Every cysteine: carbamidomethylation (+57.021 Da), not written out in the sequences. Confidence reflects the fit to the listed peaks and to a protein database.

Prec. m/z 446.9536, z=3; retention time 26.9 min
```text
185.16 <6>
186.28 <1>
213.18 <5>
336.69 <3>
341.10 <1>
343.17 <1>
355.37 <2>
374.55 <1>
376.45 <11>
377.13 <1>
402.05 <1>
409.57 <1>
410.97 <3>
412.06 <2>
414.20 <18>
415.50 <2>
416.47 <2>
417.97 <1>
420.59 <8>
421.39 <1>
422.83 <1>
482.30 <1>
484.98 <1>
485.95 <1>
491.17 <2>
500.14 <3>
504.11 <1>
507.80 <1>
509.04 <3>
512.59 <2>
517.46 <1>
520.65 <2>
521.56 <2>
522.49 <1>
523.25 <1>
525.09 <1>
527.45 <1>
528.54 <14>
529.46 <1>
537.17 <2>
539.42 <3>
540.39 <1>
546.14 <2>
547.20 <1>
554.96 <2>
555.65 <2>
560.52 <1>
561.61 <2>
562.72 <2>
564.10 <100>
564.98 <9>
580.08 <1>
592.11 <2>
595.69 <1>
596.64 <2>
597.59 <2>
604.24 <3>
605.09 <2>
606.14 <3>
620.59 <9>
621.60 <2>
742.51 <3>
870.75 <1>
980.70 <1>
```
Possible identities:
#1 VLAGKKPQSVLAK	99%
PTMs: none
Formula: C61H111N17O16
Theoretical neutral mass: 1337.8395 Da
Precursor error: -0.4 ppm
Matched intensity: 64%
Taxon: Drosophila melanogaster
Order not fixed by the main ion series: P7-L11, A12-K13
Ion assignments:
742.51	y7
500.14	y9++
528.54	y10++
564.10	y11++
376.45	y11+++
620.59	y12++
414.20	y12+++
213.18	b2
597.59	b6
561.61	b11++
554.96	y11-H2O++
185.16	a2

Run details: This sample is of Drosophila melanogaster origin. Conditions of this sample: material: brain (adult neurons); genotype: elavGS-driven polyPR (90-100 repeats) with GSTAP tag; treatment: bait: polyPR; extract: tandem affinity purification (GSTAP). Proteolysis was carried out with trypsin. MS/MS on LTQ Orbitrap Velos, fragmentation by CID. Fragment m/z values are accurate only to about 0.5.